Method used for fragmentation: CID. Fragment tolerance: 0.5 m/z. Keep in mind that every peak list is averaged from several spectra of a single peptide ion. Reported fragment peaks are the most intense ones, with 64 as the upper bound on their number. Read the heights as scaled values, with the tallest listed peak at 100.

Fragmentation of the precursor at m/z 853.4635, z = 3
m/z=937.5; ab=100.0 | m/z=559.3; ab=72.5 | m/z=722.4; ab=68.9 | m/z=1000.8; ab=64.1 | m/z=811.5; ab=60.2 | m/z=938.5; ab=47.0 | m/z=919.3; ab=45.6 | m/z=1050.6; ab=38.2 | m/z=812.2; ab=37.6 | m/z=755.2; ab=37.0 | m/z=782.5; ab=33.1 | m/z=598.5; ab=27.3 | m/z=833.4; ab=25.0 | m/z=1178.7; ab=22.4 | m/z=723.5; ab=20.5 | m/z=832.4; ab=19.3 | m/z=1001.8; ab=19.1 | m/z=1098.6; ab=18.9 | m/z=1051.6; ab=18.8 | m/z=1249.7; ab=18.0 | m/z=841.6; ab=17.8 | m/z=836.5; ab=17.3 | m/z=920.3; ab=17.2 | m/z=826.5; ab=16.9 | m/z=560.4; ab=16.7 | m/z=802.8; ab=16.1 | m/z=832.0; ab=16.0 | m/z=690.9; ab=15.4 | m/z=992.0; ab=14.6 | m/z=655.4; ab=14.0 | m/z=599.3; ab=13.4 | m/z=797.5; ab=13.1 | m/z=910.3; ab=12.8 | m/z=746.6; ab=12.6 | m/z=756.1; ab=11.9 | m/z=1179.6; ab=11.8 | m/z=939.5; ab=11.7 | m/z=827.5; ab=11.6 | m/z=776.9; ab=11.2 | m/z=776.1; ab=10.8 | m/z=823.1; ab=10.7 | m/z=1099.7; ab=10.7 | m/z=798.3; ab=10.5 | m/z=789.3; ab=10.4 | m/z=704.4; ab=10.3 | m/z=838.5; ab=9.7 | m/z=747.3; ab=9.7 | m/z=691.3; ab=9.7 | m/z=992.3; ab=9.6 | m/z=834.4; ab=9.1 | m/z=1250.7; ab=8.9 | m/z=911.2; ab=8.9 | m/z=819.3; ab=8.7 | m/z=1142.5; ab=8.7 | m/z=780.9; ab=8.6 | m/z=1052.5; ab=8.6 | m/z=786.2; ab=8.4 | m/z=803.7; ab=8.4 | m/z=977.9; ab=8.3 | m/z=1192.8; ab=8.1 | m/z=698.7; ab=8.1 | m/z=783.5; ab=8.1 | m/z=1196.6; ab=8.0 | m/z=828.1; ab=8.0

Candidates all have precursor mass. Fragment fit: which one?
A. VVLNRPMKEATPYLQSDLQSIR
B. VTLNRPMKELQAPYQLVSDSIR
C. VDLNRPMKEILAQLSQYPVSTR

VDLNRPMKEILAQLSQYPVSTR, choice C.

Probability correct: 99%
Peak identities:
559.3  y5
722.4  y6
937.5  y8
1050.6  y9
1178.7  y10
1249.7  y11
782.5  y20^3+
826.5  b7
1196.6  b10
655.4  b11^2+
690.9  b12^2+
755.2  b13^2+
811.5  b14^2+
919.3  b16^2+
1000.8  b17^2+
1098.6  b19^2+
1192.8  b21^2+
704.4  y6-H2O
560.4  y5 13C
723.5  y6 13C
827.5  b7 13C
938.5  y8 13C
1051.6  y9 13C
1179.6  y10 13C
1250.7  y11 13C